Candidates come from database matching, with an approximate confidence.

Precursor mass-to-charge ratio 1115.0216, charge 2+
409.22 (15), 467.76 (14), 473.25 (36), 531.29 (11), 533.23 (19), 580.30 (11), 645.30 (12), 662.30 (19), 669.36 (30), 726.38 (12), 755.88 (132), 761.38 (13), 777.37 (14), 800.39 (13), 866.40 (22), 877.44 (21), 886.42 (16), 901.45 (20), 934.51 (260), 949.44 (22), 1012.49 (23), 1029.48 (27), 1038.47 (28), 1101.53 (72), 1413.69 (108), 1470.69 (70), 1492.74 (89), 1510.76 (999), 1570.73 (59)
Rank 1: C(cam)LEC(cam)GVPPSSIQTYIDSFR, 90%
Modified residues: carbamidomethylation on C1 and carbamidomethylation on C4
Precursor mass error: +2.0 ppm
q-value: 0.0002
Protein: aspartate--tRNA ligase (BN1205_046930, V4ZGI5)
Taxon: Toxoplasma gondii
Measured neutral mass: 2228.029 Da
Fragment annotation: 409.22: y3 +SFR | 800.39: y6 +YID | 901.45: y7 +T | 1029.48: y8 +Q | 1413.69: y12 | 1510.76: y13 +P | 755.88: y13++ | 1012.49: y8-NH3 | 1492.74: y13-H2O

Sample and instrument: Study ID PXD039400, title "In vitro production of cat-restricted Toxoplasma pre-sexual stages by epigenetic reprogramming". Species in the dataset: Homo sapiens and Toxoplasma gondii RH. Sample conditions: strain: RH AP2XII-1 mAID / AP2XI-2 mAID; material: infected human foreskin fibroblast cells; genotype: AP2XII-1 and AP2XI-2 conditional double knockdown (auxin-inducible degron); treatment: indole-3-acetic acid (AP2 depletion); time: 48 h; medium: DMEM with 10% fetal bovine serum. Peptides were produced with trypsin as the protease. Analysis was carried out on Q Exactive HF.